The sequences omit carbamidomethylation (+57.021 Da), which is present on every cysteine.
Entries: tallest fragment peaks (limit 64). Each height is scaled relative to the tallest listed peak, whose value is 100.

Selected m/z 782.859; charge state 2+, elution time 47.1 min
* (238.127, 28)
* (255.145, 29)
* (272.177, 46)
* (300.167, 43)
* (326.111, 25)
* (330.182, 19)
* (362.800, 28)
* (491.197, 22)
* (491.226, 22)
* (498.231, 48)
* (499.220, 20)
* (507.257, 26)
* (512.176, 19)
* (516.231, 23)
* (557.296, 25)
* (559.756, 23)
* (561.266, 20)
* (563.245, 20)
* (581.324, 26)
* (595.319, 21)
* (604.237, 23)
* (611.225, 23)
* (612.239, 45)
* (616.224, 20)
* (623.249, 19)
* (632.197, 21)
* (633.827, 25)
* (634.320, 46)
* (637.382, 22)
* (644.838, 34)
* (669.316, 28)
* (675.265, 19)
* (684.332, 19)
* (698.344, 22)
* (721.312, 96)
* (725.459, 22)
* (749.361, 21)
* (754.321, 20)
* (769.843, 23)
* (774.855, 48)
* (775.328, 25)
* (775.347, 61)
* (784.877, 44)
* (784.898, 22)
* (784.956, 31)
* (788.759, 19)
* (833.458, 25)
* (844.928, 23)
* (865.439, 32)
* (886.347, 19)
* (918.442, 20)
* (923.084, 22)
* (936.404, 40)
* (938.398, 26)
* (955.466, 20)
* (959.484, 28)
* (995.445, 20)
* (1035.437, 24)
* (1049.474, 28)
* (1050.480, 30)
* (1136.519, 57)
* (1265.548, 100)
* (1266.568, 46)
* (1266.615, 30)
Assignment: WIESLNTVMDDNK
Probability correct: 90%
Close rivals: none in contention
PTMs: none
Molecular formula: C67H105N17O24S
Calculated mass: 1563.7239 Da
Backbone bonds with an ion: 6 of 12
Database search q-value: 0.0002
Observed mass: 1563.703 Da
Cleavage: one end was not made by the enzyme
Fragment annotation:
a2	272.177
b2	300.167
y4	491.197
b4-18	498.231
b4	516.231
y10-18^2	559.756
y5-18	604.237
y6	721.312
y8	936.404
y9	1049.474
y9 iso1	1050.480
y10	1136.519
y11	1265.548

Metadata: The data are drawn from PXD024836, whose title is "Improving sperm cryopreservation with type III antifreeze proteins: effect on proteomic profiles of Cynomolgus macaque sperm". Experimental condition: organism: Macaca fascicularis; material: sperm. enzyme=trypsin. For these measurements the instrument was timsTOF Pro.